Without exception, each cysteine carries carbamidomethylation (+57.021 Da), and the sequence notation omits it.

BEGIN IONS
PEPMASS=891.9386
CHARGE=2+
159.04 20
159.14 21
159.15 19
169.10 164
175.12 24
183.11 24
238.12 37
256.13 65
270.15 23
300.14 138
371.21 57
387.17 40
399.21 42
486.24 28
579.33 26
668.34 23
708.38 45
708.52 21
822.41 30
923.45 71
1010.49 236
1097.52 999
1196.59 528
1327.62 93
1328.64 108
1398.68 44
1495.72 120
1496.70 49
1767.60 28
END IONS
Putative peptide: LSSPAMVSSTNEYQLR
Assignment confidence: secure
Precursor mass error: +0.5 ppm
Matched intensity: 88%
Bond coverage: 10 of 15
Protein: JmjC domain-containing histone demethylation protein 1 (jhdm-1, Q95Q98)
Location: 884-899
Taxon: Caenorhabditis elegans
Observed mass: 1781.863 Da
Residues whose order the peaks leave open: L1-S3, N11-E12, Y13-L15
Peak assignments: PA internal (169.10), y1 (175.12), b2-H2O (183.11), SPA-H2O internal (238.12), SPA internal (256.13), b3-H2O (270.15), PAM internal (300.14), SPAM internal (387.17), PAMV internal (399.21), PAMVS internal (486.24), y4 (579.33), b7-H2O (668.34), y6 (822.41), y7 (923.45), y8 (1010.49), y9 (1097.52), y10 (1196.59), y11 (1327.62), y12 (1398.68), y13 (1495.72)

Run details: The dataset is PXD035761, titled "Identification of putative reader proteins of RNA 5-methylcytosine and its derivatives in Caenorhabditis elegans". Derived from Caenorhabditis elegans. Sample details: material: whole worm lysate, RNA bait pulldown; time: gravid adult; medium: NGM plates with E. coli HB101. Protein digestion was performed with trypsin. The mass spectrometer was Q Exactive. Fragment m/z values are singly charged equivalents where a charge could be assigned, and as recorded otherwise.